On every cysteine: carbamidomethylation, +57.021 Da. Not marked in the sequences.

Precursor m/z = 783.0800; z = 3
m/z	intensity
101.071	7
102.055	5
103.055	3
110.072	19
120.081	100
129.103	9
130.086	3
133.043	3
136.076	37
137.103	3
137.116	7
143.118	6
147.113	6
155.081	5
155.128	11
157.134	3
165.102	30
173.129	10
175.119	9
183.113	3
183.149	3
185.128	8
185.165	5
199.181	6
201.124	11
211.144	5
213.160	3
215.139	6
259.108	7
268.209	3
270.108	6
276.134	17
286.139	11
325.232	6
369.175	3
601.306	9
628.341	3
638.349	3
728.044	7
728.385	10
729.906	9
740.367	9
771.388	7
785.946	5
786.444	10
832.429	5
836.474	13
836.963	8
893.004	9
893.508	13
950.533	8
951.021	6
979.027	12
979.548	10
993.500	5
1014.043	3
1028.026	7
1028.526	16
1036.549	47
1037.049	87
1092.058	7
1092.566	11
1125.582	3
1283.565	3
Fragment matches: 175.119: y1; 785.946: y13²⁺; 836.474: y14²⁺; 893.004: y15²⁺; 950.533: y16²⁺; 979.027: y17²⁺; 1036.549: y18²⁺; 276.134: b2; 1028.026: y18-NH3²⁺; 1092.058: y19-NH3²⁺; 259.108: b2-NH3; 993.500: b17-NH3²⁺; 215.139: internal LT; 286.139: internal GDL; 101.071: immonium Q; 110.072: immonium H; 120.081: immonium F; 136.076: immonium Y; 893.508: y15²⁺ isotope; 1028.526: y18-NH3²⁺ isotope; 1037.049: y18²⁺ isotope; 1092.566: y19-NH3²⁺ isotope
Potential peptides:
#1 FQDGDLTLYQSNTILRHLGR: highly likely
Modifications: none; Elemental formula: C103H163N31O32; Calculated monoisotopic mass: 2346.2080 Da; Precursor error: +4.3 ppm; Intensity explained: 63%; Backbone bonds with an ion: 7 of 19; Neutral mass: 2346.218 Da; Order not shown by the fragments: F1-Q2, L8-G19

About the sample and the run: Sampled organism(s): Homo sapiens. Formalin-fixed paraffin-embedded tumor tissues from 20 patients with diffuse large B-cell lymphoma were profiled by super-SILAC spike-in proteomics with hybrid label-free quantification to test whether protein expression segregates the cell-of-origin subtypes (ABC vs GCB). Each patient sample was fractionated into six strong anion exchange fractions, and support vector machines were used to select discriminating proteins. Sample details: material: formalin-fixed paraffin-embedded tumor tissue; clinical group: diffuse large B-cell lymphoma; mixed: patient tumor and super-SILAC cell line standard; extract: tryptic peptides, strong anion exchange fractionation. Proteins were digested with trypsin. Fragmentation used: HCD.